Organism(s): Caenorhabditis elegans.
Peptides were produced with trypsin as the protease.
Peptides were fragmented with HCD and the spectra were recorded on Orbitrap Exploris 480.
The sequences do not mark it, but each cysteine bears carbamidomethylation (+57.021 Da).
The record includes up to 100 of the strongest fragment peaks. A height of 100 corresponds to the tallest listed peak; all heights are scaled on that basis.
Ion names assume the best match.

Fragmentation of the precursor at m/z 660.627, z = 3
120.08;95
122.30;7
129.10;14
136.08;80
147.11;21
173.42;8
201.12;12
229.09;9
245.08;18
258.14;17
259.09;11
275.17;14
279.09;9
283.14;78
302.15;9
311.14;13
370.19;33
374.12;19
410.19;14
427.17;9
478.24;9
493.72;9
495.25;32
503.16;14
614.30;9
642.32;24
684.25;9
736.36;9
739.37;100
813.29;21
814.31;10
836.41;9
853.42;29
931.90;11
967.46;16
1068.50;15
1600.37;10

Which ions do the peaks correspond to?
147.11: y1+
275.17: y2+
495.25: y4+
642.32: y5+
739.37: y6+
370.19: y6++
853.42: y7+
967.46: y8+
1068.50: y9+
311.14: b2+
684.25: b5+
813.29: b6+
129.10: y1-H2O+
258.14: y2-NH3+
836.41: y7-NH3+
283.14: a2+
201.12: int(VT)
229.09: int(NN)
245.08: int(DE)
259.09: int(EE)
279.09: int(YD)
302.15: int(PFG)
374.12: int(DEE)
503.16: int(DEEE)
120.08: F immonium
136.08: Y immonium

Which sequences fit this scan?
FYDEEEVTNNPFGYQK
Probability: 99%

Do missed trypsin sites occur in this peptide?
The peptide contains none.

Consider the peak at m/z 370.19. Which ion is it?
m/z 370.19: y6++, the last 6 residues (PFGYQK), charge 2+.